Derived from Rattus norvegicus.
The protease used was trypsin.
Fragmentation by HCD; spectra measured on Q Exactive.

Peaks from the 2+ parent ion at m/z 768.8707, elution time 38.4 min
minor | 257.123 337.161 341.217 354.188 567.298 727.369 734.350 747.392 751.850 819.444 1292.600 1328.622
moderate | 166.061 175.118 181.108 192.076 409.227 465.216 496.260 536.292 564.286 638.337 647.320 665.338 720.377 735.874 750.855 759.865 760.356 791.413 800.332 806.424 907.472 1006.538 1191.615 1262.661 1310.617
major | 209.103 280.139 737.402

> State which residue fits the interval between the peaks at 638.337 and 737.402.
The residue mass of valine (V) is 99.068, which matches the gap of 99.065.

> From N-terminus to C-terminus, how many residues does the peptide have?
Residue count: 15.

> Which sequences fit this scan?
AHAGQVTC[Dioxidation]VAASPHR
Probability correct: 0.90
Could also be: none found

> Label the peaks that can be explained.
175.118 y1, 181.108 a2, 209.103 b2, 257.123 int AGQ, 280.139 b3, 337.161 b4, 409.227 y3, 465.216 b5, 496.260 y4, 536.292 a6, 564.286 b6, 567.298 y5, 638.337 y6, 647.320 b7-H2O, 665.338 b7, 720.377 y7-NH3, 737.402 y7, 759.865 prec-H2O(2+), 760.356 prec-NH3(2+), 800.332 b8, 1310.617 y13-H2O, 1328.622 y13

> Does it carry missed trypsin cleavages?
No.

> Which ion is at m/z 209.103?
Assignment for m/z 209.103: b2, i.e. the first 2 residues (AH), charge 1+.